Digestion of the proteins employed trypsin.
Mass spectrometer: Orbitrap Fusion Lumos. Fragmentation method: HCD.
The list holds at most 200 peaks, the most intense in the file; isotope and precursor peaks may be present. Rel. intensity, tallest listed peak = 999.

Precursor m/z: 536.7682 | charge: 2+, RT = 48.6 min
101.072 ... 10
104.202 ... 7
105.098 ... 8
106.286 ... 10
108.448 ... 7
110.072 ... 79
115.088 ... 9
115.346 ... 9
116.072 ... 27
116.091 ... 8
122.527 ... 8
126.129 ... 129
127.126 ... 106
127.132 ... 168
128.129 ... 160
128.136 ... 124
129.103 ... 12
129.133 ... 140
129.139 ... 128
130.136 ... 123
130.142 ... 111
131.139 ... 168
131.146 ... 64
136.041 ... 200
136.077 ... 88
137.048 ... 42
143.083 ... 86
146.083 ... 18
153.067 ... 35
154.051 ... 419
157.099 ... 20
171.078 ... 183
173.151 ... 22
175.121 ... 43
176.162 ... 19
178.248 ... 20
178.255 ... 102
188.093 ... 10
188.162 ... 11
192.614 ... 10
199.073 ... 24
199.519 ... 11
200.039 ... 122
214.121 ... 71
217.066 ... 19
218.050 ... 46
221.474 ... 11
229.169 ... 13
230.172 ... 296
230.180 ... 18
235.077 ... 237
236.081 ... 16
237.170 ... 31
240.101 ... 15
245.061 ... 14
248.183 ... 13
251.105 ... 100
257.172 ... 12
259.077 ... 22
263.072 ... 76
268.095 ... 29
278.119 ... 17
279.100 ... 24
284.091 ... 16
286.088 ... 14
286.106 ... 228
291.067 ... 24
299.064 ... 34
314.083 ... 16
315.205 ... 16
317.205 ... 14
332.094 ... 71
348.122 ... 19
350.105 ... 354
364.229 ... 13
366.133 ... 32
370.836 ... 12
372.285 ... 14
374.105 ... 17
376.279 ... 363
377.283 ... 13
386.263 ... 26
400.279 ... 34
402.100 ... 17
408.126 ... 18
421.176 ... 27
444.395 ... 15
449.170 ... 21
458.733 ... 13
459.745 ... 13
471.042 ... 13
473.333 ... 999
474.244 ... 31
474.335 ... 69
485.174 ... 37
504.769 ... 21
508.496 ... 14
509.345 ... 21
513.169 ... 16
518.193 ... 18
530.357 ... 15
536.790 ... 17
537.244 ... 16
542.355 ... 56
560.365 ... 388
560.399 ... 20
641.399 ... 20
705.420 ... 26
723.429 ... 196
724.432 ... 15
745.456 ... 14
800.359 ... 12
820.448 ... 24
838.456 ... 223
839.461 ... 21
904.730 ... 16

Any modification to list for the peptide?
Yes (oxidation on M2 and a TMT 6/10/11-plex tag on K7).

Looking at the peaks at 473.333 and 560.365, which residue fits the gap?
They sit 87.032 apart, and that matches serine (S) (residue mass 87.032).

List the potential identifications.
{"SM(ox)DYSPK(tmt)": "almost certain"}

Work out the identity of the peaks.
mz,ion
126.129,reporter ion
127.126,reporter ion
127.132,reporter ion
128.129,reporter ion
128.136,reporter ion
129.133,reporter ion
129.139,reporter ion
130.136,reporter ion
130.142,reporter ion
131.139,reporter ion
131.146,reporter ion
136.077,imm. Y
171.078,b2-CH4SO
217.066,b2-H2O
230.172,intact tag
235.077,b2
236.081,b2 iso1
251.105,internal-YS
263.072,internal-M(ox)D
279.100,internal-DY
286.106,b3-CH4SO
332.094,b3-H2O
348.122,internal-DYS-H2O
350.105,b3
366.133,internal-DYS
376.279,y1
377.283,y1 iso1
449.170,b4-CH4SO
473.333,y2
474.335,y2 iso1
485.174,a4
504.769,parent-CH4SO 2+
513.169,b4
542.355,y3-H2O
560.365,y3
705.420,y4-H2O
723.429,y4
724.432,y4 iso1
820.448,y5-H2O
838.456,y5
839.461,y5 iso1

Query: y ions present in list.
y1, y2, y3, y4 and y5.